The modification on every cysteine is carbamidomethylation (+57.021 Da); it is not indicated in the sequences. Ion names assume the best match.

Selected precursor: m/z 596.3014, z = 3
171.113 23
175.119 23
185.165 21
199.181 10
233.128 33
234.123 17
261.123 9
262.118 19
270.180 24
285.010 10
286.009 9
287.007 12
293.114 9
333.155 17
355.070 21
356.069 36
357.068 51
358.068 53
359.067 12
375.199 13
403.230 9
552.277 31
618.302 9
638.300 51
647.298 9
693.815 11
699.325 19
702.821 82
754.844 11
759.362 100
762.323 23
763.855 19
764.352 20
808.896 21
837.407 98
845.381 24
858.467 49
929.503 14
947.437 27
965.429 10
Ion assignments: 175.119 = y1, 375.199 = y3, 552.277 = y9²⁺, 638.300 = y11²⁺, 702.821 = y12²⁺, 759.362 = y13²⁺, 808.896 = y14²⁺, 837.407 = y15²⁺, 171.113 = b2, 270.180 = b3, 693.815 = y12-H2O²⁺
Best candidate: IGVIEGDLETNRDAER 99%
Mods: none | Elemental formula: C73H123N23O29 | Precursor error: -1.9 ppm | From protein: Hydrogenase expression/formation protein B (hypB, O66901) | Protein positions: 91-106 | Organism: Aquifex aeolicus | Observed mass: 1785.882 Da | Order not fixed by the main ion series: G6-D7, L8-D13, A14-E15

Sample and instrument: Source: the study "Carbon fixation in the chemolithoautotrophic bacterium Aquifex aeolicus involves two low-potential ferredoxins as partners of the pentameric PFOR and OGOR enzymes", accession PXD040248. Sample source (organism): Aquifex aeolicus. Experimental condition: strain: VF5; material: cells; medium: SME mineral medium with H2/CO2 and thiosulfate; time: late exponential phase; extract: soluble fraction. The enzyme used for digestion was trypsin. Fragment spectra were generated by HCD and measured on Q Exactive.